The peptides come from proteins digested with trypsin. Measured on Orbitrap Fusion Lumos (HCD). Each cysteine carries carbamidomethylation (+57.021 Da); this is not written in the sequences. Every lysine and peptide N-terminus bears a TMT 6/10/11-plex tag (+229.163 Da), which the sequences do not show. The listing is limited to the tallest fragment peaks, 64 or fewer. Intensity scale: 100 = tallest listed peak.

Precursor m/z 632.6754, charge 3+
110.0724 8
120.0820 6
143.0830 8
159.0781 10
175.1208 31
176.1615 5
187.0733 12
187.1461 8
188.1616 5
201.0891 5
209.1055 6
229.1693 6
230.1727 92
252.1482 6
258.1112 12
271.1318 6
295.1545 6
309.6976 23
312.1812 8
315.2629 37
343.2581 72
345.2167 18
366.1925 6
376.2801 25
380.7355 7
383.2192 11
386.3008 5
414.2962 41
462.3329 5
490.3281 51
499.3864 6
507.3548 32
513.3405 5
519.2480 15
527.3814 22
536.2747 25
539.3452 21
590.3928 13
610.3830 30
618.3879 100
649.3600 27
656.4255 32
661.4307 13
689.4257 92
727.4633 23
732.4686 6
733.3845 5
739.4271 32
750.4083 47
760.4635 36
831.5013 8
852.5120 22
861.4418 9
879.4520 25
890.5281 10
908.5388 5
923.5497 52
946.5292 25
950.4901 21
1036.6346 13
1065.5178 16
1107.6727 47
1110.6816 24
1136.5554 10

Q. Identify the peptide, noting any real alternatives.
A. LFQAAADAETLH[Oxidation]AHR
Est. probability: 0.90
Also possible: n/a

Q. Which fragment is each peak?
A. 175.12 is y1 | 312.18 is y2 | 383.22 is y3 | 536.27 is y4 | 649.36 is y5 | 750.41 is y6 | 879.45 is y7 | 950.49 is y8 | 1065.52 is y9 | 1136.56 is y10 | 343.26 is b1 | 490.33 is b2 | 618.39 is b3 | 689.43 is b4 | 760.46 is b5 | 831.50 is b6 | 946.53 is b7 | 295.15 is y2-NH3 | 366.19 is y3-NH3 | 519.25 is y4-NH3 | 733.38 is y6-NH3 | 315.26 is a1 | 462.33 is a2 | 590.39 is a3 | 661.43 is a4 | 732.47 is a5 | 143.08 is int(AA) | 159.08 is int(AD-CO) | 187.07 is int(AD) | 201.09 is int(AE) | 209.11 is int(AH) | 258.11 is int(AAD) | 110.07 is imm H | 120.08 is imm F | 230.17 is whole tag

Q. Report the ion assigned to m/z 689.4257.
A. The peak at m/z 689.4257 belongs to b4, i.e. the first 4 residues (LFQA), charge 1+.